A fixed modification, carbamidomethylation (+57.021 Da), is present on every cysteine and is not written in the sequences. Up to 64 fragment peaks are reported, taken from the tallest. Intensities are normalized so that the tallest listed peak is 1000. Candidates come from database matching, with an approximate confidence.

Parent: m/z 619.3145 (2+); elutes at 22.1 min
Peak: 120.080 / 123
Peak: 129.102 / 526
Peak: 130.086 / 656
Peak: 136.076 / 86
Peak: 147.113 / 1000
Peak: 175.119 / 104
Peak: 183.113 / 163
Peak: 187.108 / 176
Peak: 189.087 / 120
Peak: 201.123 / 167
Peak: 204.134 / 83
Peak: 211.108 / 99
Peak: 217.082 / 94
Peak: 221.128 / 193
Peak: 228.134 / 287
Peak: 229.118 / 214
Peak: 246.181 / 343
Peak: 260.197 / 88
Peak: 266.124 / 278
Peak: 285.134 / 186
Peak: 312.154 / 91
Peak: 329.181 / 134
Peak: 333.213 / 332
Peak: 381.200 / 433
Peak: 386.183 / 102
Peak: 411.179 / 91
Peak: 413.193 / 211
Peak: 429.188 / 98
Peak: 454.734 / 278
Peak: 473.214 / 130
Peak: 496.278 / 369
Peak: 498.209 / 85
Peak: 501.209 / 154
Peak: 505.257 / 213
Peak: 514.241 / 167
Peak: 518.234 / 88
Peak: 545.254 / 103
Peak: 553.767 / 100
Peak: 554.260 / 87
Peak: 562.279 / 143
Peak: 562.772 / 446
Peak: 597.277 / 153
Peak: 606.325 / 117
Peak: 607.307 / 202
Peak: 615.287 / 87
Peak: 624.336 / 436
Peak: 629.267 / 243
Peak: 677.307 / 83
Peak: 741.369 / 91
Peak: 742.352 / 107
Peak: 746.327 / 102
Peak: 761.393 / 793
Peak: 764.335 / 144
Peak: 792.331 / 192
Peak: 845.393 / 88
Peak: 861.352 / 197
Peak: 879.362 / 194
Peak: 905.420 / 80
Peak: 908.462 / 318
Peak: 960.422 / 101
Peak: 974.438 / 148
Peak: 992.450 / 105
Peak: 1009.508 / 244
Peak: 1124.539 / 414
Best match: IN[Deamidated]TFHQYSVK (prob. 0.99)
Elemental formula: C57H84N14O17; Calculated mass: 1236.6139 Da; Mass error: +0.5 ppm; Matched intensity: 75%; Bonds covered: 9 of 9; Residues whose order the peaks leave open: none
Peak annotations:
* 147.113 = y(1)
* 246.181 = y(2)
* 333.213 = y(3)
* 496.278 = y(4)
* 624.336 = y(5)
* 761.393 = y(6)
* 381.200 = y(6)(2+)
* 908.462 = y(7)
* 454.734 = y(7)(2+)
* 1009.508 = y(8)
* 505.257 = y(8)(2+)
* 1124.539 = y(9)
* 562.772 = y(9)(2+)
* 229.118 = b(2)
* 742.352 = b(6)
* 905.420 = b(7)
* 992.450 = b(8)
* 129.102 = y(1)-18
* 130.086 = y(1)-17
* 606.325 = y(5)-18
* 607.307 = y(5)-17
* 553.767 = y(9)-18(2+)
* 554.260 = y(9)-17(2+)
* 211.108 = b(2)-18
* 312.154 = b(3)-18
* 974.438 = b(8)-18
* 201.123 = a(2)
* 187.108 = int SV
* 189.087 = int N[Deamidated]T-28
* 217.082 = int N[Deamidated]T
* 266.124 = int HQ
* 285.134 = int FH
* 386.183 = int TFH
* 413.193 = int FHQ
* 429.188 = int HQY
* 501.209 = int N[Deamidated]TFH
* 514.241 = int TFHQ
* 120.080 = imm F
* 136.076 = imm Y

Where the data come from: Derived from Homo sapiens. Conditions of this sample: clinical group: histologically normal; time: adult; material: monocytes; extract: basic reversed-phase peptide fractionation; method: basic reversed-phase fractionation, LTQ Orbitrap Elite; fraction: 12. The data were collected using HCD fragmentation.